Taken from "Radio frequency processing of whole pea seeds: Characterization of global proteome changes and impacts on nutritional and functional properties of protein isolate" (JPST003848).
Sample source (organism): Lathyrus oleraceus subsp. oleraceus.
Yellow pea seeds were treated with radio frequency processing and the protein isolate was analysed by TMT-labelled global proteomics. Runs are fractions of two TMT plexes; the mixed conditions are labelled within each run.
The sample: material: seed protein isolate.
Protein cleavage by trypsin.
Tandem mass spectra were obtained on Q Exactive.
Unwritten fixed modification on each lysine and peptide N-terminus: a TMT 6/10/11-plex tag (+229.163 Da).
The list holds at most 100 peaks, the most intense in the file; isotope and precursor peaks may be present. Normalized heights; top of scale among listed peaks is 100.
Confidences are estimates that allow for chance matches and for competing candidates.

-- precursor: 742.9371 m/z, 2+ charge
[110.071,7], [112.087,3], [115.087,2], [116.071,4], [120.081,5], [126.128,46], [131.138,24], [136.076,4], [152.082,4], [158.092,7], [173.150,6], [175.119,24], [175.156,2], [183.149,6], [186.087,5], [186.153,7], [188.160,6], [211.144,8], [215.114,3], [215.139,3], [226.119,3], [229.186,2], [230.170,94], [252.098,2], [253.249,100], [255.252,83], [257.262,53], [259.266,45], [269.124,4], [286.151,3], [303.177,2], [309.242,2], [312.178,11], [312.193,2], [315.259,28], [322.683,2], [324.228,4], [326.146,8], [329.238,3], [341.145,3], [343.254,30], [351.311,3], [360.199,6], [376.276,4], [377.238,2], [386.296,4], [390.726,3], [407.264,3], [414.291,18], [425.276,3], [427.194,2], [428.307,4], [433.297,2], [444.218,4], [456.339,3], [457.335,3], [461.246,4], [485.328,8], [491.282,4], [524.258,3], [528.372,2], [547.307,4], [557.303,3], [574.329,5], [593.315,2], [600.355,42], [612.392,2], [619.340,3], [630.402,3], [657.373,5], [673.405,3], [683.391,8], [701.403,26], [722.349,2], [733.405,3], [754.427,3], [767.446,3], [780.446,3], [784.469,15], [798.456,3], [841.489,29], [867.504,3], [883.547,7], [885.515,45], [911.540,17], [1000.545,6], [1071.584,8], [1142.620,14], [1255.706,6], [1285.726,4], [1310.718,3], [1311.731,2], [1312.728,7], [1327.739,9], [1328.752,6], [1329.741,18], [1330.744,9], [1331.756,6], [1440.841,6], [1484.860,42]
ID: LAADTPLLTGQR, almost certain, 99%
Mods: only the fixed ones
Formula: C62[13C]4H114N17[15N]O20
Precursor mass error: +2.4 ppm
Intensity explained: 51%
Bond coverage: 11 of 11
Observed mass: 1483.860 Da
Fragment ions: 112.087 -> imm. R-17 | 126.128 -> reporter ion | 131.138 -> reporter ion | 158.092 -> y1-17 | 175.119 -> y1 | 230.170 -> tag ion | 286.151 -> y2-17 | 303.177 -> y2 | 312.193 -> internal TPL | 315.259 -> a1 | 324.228 -> internal PLL | 343.254 -> b1 | 360.199 -> y3 | 386.296 -> a2 | 414.291 -> b2 | 425.276 -> internal TPLL | 444.218 -> y4-17 | 457.335 -> a3 | 461.246 -> y4 | 485.328 -> b3 | 557.303 -> y5-17 | 574.329 -> y5 | 600.355 -> b4 | 673.405 -> a5 | 683.391 -> b5-18 | 701.403 -> b5 | 767.446 -> y7-17 | 780.446 -> b6-18 | 784.469 -> y7 | 798.456 -> b6 | 867.504 -> y8-18 | 883.547 -> a7 | 885.515 -> y8 | 911.540 -> b7 | 1000.545 -> y9 | 1071.584 -> y10 | 1142.620 -> y11 | 1484.860 -> p